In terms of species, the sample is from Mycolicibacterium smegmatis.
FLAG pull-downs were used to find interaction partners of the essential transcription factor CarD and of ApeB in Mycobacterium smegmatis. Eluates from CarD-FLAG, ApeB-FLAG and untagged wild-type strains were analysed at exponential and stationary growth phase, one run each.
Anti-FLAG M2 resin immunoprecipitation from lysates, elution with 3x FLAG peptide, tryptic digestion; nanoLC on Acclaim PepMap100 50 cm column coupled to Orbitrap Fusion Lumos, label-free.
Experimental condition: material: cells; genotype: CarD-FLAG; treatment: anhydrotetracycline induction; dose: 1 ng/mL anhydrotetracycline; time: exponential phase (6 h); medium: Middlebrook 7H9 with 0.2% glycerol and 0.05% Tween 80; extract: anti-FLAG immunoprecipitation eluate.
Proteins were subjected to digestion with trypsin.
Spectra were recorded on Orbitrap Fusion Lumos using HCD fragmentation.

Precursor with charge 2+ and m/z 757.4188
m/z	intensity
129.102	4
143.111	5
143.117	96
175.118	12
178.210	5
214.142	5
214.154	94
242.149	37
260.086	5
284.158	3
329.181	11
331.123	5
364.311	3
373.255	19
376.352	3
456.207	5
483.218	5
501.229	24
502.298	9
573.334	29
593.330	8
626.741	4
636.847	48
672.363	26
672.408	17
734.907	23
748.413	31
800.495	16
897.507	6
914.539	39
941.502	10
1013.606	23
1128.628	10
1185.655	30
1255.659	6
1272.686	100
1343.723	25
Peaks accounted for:
ion	m/z
a1+	143.117
y1+	175.118
a2+	214.154
b2+	242.149
int SGD	260.086
b3+	329.181
int ASGD	331.123
y3+	373.255
b5-H2O+	483.218
b5+	501.229
y4+	502.298
y5+	573.334
y11++	593.330
y12++	636.847
y13++	672.363
y6+	672.408
prec-H2O++	748.413
y7+	800.495
y8-NH3+	897.507
y8+	914.539
b9+	941.502
y9+	1013.606
y10+	1128.628
y11+	1185.655
y12-NH3+	1255.659
y12+	1272.686
y13+	1343.723
ID: [Carbamidomethyl]-LASGDVNKVAEVVR 0.65; none of these 0.35
Precursor neutral mass: 1512.823 Da